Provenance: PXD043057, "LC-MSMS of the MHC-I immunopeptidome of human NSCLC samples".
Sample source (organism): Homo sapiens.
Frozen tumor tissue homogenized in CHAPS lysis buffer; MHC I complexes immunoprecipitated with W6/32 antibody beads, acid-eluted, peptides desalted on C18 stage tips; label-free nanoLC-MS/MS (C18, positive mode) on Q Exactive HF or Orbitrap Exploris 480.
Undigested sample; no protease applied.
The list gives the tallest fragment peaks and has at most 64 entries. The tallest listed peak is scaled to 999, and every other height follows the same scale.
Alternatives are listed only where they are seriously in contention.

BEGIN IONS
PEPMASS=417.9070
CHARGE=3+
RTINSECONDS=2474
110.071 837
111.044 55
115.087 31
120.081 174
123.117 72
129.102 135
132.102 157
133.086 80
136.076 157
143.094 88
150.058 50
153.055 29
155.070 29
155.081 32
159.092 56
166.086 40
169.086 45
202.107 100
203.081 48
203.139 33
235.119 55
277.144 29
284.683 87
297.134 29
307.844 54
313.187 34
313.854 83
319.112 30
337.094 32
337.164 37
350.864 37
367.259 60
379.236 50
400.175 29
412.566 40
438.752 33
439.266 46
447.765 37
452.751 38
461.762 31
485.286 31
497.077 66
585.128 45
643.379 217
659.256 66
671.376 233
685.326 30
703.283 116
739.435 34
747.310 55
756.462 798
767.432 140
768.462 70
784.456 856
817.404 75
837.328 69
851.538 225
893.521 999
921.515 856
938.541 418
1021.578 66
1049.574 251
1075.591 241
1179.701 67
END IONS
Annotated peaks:
132.102,y1 +L
203.139,y2 +A
671.376,b5
784.456,b6 +L
921.515,b7 +H
1049.574,b8 +Q
313.187,y3-H2O
452.751,b7-NH3^2+
643.379,a5
756.462,a6
893.521,a7
1021.578,a8
337.164,internal-HQA
110.071,imm H
159.092,imm W
Interpretation: RRATWLHQAL
Probability: 99%
Modified residues: none | Formula: C56H90N20O13 | Calculated mass: 1250.6996 Da | Intensity explained: 60% | Cleavages seen: 5 of 9 | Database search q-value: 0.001 | Protein: C-terminal-binding protein 1 (CTBP1, Q13363) | Taxon: Homo sapiens | Order not fixed by the main ion series: R1-W5